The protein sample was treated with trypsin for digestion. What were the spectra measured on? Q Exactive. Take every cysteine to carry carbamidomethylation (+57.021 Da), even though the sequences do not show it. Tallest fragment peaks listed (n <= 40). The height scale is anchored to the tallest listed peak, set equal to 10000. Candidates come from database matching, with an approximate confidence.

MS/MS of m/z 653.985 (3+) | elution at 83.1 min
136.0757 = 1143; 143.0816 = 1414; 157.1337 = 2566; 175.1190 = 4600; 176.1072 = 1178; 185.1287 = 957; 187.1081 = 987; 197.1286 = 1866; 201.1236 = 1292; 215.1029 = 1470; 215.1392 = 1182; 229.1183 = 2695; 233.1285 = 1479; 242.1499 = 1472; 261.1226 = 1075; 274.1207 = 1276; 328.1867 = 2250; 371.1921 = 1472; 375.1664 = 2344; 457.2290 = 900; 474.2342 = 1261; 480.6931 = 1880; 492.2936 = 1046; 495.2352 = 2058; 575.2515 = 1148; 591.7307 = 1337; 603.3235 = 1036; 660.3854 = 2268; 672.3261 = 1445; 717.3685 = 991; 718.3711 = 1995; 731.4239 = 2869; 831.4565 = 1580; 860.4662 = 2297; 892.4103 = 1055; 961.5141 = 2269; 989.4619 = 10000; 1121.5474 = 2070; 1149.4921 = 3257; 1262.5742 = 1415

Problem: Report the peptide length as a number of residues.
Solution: 17 amino acid residues.

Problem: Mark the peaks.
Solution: y1 +R 175.1190; y5 672.3261; y7 +GY 892.4103; y8 +P 989.4619; y8²⁺ 495.2352; y9 +C 1149.4921; y9²⁺ 575.2515; y10 +L 1262.5742; b2 +AA 143.0816; b3 +V 242.1499; b4 +E 371.1921; int. IDV 328.1867; int. VEID 457.2290; imm. Y 136.0757

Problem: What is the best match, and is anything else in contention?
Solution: AAVEIDVLCPGYTHMQR (99%)

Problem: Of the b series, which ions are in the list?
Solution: b2, b3 and b4.